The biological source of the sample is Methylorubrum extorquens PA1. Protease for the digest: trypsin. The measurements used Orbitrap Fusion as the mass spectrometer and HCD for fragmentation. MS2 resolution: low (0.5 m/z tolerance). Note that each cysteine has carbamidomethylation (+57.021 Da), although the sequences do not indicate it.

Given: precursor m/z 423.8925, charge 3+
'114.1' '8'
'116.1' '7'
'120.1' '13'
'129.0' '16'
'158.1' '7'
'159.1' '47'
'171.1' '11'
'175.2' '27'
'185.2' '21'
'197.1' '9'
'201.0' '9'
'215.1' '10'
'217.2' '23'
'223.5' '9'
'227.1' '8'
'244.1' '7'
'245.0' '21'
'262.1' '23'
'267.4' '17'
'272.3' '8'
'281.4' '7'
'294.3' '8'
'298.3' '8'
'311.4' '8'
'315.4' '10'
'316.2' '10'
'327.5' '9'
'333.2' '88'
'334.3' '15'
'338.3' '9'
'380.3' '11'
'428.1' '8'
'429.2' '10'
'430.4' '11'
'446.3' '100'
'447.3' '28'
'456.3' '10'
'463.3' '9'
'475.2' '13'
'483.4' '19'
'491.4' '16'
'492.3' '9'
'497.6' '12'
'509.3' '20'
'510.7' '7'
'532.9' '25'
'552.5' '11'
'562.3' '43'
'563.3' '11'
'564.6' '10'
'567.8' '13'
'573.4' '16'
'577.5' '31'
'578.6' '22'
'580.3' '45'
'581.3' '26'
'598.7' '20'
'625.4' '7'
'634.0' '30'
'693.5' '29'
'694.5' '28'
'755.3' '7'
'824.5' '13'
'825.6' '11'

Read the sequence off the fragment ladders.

Since the precursor at m/z 423.8925 has charge 3+, its neutral mass is 1268.656 Da.

Start at 19.018 (water plus a proton) and follow the y series from the C-terminus:
y1 175.2: +156.2 = R
y2 262.1: +86.9 = S
y3 333.2: +71.1 = A
y4 446.3: +113.1 = L/I
y5 577.5: +131.2 = M
Whole peptide (MH+) minus the last y ion: 692.2 = a gap that this step does not resolve

Here is the b series, read from the N-terminus and starting from a proton (1.007):
b? 380.3: +379.3 = a gap that this step does not resolve
b? 509.3: +129.0 = E
b? 580.3: +71.0 = A
b? 693.5: +113.2 = L/I
b? 824.5: +131.0 = M

These steps get as far as [379.3]EALMLASR, leaving the gaps open. I and L are not distinguished.

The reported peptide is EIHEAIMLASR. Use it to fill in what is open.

379.3 Da is EIH, whose residues add up to 379.186.
Peptide mass: 1268.655 Da (calculated).

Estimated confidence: 99%
Assigned peaks: 175.2: y1+; 262.1: y2+; 333.2: y3+; 446.3: y4+; 577.5: y5+; 380.3: b3+; 509.3: b4+; 580.3: b5+; 693.5: b6+; 824.5: b7+; 244.1: y2-H2O+; 215.1: a2+; 447.3: y4+ iso1